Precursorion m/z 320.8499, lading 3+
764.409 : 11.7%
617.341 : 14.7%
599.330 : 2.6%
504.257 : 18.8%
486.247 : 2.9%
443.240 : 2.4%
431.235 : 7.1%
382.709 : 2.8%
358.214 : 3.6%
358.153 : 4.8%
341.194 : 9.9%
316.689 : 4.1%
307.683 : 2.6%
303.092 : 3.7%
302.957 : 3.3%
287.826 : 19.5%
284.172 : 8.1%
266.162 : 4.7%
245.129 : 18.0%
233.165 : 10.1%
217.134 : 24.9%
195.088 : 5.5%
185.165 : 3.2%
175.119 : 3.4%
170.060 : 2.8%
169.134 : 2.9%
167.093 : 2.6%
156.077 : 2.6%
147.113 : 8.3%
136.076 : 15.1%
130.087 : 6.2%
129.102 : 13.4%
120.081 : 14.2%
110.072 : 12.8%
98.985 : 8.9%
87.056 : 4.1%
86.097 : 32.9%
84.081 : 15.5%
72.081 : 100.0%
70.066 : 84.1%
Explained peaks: y1 +K 147.113 | y2 +H 284.172 | y3 +G 341.194 | y4 +Y 504.257 | y5 +I 617.341 | y6 +F 764.409 | y6++ 382.709 | y7++ +P 431.235 | y7+++ 287.826 | y1-H2O 129.102 | y1-NH3 130.087 | y2-H2O 266.162 | y4-H2O 486.247 | a2 169.134 | internal GH-CO 167.093 | internal GH 195.088 | internal PF-CO 217.134 | internal PF 245.129 | internal YGH 358.153 | internal PFI 358.214 | imm. P 70.066 | imm. V 72.081 | imm. K-NH3 84.081 | imm. L/I 86.097 | imm. H 110.072 | imm. F 120.081 | imm. Y 136.076
Possible peptides:
1) VPFIYGHK | high
Modified residues: none
Share of listed intensity explained: 90%
Bonds covered: 7 of 7
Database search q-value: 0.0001
Taxon: Homo sapiens
Precursor neutral mass: 959.528 Da
Order not fixed by the main ion series: none

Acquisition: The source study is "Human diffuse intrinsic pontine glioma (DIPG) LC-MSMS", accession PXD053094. Taxon: Homo sapiens. Sample conditions: material: anti-Flag immunoprecipitate from whole-cell lysate; extract: Flag affinity pull-down, SDS-PAGE gel bands. The protease used was trypsin. Spectra from Q Exactive HF, fragmentation method HCD.